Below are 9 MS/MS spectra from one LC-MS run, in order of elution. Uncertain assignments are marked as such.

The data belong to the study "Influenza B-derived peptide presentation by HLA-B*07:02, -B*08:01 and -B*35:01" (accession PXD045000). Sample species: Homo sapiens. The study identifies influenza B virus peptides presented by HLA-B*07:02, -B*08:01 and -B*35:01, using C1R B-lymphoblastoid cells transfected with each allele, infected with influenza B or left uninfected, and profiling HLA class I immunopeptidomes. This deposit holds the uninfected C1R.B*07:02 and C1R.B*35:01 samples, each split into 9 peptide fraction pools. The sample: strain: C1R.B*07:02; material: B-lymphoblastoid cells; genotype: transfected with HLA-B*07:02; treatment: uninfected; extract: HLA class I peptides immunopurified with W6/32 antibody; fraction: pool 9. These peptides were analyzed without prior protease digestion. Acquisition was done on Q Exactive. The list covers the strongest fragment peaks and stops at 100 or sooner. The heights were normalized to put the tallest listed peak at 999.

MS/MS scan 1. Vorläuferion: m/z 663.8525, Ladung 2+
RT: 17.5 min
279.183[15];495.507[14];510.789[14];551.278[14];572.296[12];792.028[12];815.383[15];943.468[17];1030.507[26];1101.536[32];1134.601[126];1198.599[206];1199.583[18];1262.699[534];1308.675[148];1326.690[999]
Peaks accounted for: [(1326.690, "p"), (1198.599, "y10"), (1134.601, "y10-CH4SO"), (1101.536, "y9"), (1030.507, "y8"), (943.468, "y7"), (815.383, "y6"), (279.183, "b3-H2O"), (551.278, "y9++"), (572.296, "y4")]
Best hit: KPASKQDRHM(+15.99)L
Probability: 99%
Mods: oxidation on M10
Formula: C55H95N19O17S
Calculated mass: 1325.6874 Da
Backbone bonds with an ion: 6 of 10

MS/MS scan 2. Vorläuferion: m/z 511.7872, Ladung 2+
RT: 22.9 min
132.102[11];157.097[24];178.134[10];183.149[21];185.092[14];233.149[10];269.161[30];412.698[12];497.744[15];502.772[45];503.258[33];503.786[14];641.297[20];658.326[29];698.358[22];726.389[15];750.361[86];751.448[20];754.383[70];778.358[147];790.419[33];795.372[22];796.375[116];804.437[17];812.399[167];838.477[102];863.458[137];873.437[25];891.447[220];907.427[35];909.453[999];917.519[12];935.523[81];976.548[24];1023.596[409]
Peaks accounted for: [(838.477, "y7"), (935.523, "y8"), (790.419, "b7"), (157.097, "a2"), (751.448, "y6"), (185.092, "b2"), (917.519, "y8-H2O"), (132.102, "y1"), (233.149, "y2")]
Best hit: SPSYRKATL
Probability: 90%
Mods: none
Formula: C45H75N13O14
Calculated mass: 1021.5556 Da
Backbone bonds with an ion: 5 of 8

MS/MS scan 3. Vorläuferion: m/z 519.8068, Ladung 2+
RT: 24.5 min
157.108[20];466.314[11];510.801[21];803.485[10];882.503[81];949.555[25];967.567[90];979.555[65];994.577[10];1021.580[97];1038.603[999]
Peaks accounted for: [(1038.603, "p"), (882.503, "y8"), (949.555, "b8"), (510.801, "p-H2O++"), (466.314, "b4"), (803.485, "b7-NH3")]
Best hit: RPVLPRTEA
Probability: 90%
Mods: none
Formula: C45H79N15O13
Calculated mass: 1037.5982 Da
Backbone bonds with an ion: 3 of 8

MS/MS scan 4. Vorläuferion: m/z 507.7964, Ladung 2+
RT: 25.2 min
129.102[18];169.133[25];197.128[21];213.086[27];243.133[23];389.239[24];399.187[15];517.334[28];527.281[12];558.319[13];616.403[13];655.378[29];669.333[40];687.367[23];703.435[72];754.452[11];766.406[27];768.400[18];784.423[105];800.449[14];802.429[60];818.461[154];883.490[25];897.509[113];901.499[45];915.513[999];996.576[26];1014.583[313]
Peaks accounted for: [(915.513, "y8"), (1014.583, "p"), (818.461, "y7"), (897.509, "y8-H2O"), (703.435, "y6"), (655.378, "internal-PDSVKK"), (517.334, "y4"), (213.086, "internal-PD"), (169.133, "a2"), (883.490, "b8"), (389.239, "y3"), (243.133, "y2-H2O"), (197.128, "b2"), (399.187, "b4"), (800.449, "y7-H2O"), (616.403, "y5"), (527.281, "internal-PDSVK"), (754.452, "b7")]
Best hit: VPDSVKKEL
Probability: 99%
Mods: none
Formula: C45H79N11O15
Calculated mass: 1013.5757 Da
Backbone bonds with an ion: 8 of 8

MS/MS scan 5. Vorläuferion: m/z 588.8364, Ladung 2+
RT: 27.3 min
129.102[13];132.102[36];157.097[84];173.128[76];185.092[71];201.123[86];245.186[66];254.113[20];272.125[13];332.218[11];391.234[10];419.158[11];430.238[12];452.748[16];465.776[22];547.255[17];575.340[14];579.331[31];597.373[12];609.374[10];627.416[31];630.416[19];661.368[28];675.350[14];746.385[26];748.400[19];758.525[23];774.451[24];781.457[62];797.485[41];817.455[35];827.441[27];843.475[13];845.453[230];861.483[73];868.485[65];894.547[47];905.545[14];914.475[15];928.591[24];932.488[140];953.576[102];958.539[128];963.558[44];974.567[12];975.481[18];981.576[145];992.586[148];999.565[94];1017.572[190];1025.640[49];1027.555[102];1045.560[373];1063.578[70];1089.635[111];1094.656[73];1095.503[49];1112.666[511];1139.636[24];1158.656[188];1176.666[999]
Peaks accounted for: [(1176.666, "p"), (1045.560, "b10"), (845.453, "b8"), (1017.572, "a10"), (992.586, "y9"), (981.576, "b10-CH4SO"), (932.488, "b9"), (1089.635, "y10"), (1027.555, "b10-H2O"), (157.097, "a2"), (185.092, "b2"), (245.186, "y2"), (868.485, "b9-CH4SO"), (781.457, "b8-CH4SO"), (1025.640, "y10-CH4SO"), (132.102, "y1"), (817.455, "a8"), (827.441, "b8-H2O"), (746.385, "b7"), (254.113, "b3-H2O"), (630.416, "y6"), (547.255, "b5"), (914.475, "b9-H2O"), (675.350, "b6"), (905.545, "y8"), (272.125, "b3"), (974.567, "y9-H2O"), (332.218, "y3"), (419.158, "b4")]
Best hit: SPSM(+15.99)KKAVSLI
Probability: 99%
Mods: oxidation on M4
Formula: C51H93N13O16S
Calculated mass: 1175.6584 Da
Backbone bonds with an ion: 10 of 10

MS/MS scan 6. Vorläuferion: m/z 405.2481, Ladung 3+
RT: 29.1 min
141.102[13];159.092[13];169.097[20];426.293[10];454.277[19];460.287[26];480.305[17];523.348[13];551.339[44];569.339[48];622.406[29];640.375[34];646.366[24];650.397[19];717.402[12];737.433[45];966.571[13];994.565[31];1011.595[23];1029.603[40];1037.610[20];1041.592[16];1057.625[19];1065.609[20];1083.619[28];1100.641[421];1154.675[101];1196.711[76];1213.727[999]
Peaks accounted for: -
Best hit: no confident match

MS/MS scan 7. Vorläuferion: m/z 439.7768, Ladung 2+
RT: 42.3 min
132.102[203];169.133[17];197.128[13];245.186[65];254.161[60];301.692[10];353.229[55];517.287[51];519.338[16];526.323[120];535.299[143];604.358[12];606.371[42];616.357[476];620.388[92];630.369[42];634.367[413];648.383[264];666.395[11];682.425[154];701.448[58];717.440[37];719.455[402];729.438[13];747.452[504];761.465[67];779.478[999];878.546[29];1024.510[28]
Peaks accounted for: [(779.478, "y7"), (747.452, "b7"), (616.357, "b6-H2O"), (634.367, "b6"), (719.455, "a7"), (648.383, "internal-PRPPSL"), (132.102, "y1"), (682.425, "y6"), (535.299, "internal-PRPPS"), (526.323, "y5"), (761.465, "y7-H2O"), (245.186, "y2"), (254.161, "internal-PR"), (353.229, "b3"), (606.371, "a6"), (878.546, "p"), (169.133, "a2"), (197.128, "b2"), (729.438, "b7-H2O")]
Best hit: VPRPPSLL
Probability: 99%
Mods: none
Formula: C41H71N11O10
Calculated mass: 877.5385 Da
Backbone bonds with an ion: 5 of 7

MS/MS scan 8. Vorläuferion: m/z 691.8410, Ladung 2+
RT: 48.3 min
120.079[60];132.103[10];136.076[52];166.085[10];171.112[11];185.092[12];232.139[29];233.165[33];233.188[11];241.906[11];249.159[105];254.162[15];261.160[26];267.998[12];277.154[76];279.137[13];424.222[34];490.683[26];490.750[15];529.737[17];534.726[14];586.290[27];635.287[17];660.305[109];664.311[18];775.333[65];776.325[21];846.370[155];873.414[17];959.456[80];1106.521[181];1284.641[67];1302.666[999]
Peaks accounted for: [(1106.521, "y11"), (846.370, "y9"), (660.305, "y7"), (249.159, "a2"), (959.456, "y10"), (277.154, "b2"), (775.333, "y8"), (120.079, "immonium F"), (136.076, "immonium Y"), (424.222, "b3"), (233.165, "internal-IF-CO"), (232.139, "y2"), (261.160, "internal-IF")]
Best hit: YIFLADGAANDGR
Probability: 99%
Mods: none
Formula: C61H91N17O20
Calculated mass: 1381.6626 Da
Backbone bonds with an ion: 6 of 12

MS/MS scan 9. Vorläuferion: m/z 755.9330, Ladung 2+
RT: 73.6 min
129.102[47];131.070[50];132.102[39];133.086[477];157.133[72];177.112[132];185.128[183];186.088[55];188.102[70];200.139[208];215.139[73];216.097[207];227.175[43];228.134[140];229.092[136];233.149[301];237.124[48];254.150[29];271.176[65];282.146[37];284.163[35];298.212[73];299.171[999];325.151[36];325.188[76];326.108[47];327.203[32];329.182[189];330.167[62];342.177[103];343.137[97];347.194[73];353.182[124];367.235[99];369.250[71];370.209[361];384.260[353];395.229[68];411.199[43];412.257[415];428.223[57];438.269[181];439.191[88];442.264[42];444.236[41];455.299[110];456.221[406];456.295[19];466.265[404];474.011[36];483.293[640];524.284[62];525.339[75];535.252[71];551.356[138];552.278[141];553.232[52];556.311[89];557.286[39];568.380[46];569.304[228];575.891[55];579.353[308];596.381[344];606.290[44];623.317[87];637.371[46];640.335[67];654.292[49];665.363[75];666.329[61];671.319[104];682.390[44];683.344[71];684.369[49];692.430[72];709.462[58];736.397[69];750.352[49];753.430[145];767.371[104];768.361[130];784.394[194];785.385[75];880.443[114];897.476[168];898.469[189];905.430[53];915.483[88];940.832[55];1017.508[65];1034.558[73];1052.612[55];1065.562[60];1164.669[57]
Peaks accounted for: [(299.171, "b3"), (483.293, "b5"), (412.257, "b4"), (456.221, "internal-LNNN"), (466.265, "b5-NH3"), (370.209, "internal-ANIA"), (384.260, "a4"), (596.381, "b6"), (579.353, "b6-NH3"), (233.149, "y2"), (200.139, "internal-NI-CO"), (216.097, "internal-NT"), (784.394, "y7-H2O"), (898.469, "y8-NH3"), (329.182, "y3-H2O"), (185.128, "b2"), (897.476, "y8-H2O"), (228.134, "internal-NI"), (229.092, "internal-NN"), (455.299, "a5"), (342.177, "internal-LNN"), (343.137, "internal-NNN"), (556.311, "y5-H2O"), (915.483, "y8"), (785.385, "y7-NH3"), (215.139, "y2-H2O"), (298.212, "internal-IAI"), (347.194, "y3"), (1034.558, "b10-NH3"), (157.133, "a2"), (692.430, "b7-NH3"), (188.102, "internal-NT-CO"), (395.229, "b4-NH3"), (271.176, "a3"), (330.167, "y3-NH3"), (709.462, "b7"), (1164.669, "b11"), (186.088, "internal-AN"), (568.380, "a6"), (227.175, "internal-IL"), (442.264, "y4-H2O"), (557.286, "y5-NH3"), (132.102, "y1"), (282.146, "b3-NH3")]
Best hit: LANIAILNNNLNTL
Probability: 99%
Mods: none
Formula: C66H115N19O21
Calculated mass: 1509.8515 Da
Backbone bonds with an ion: 9 of 13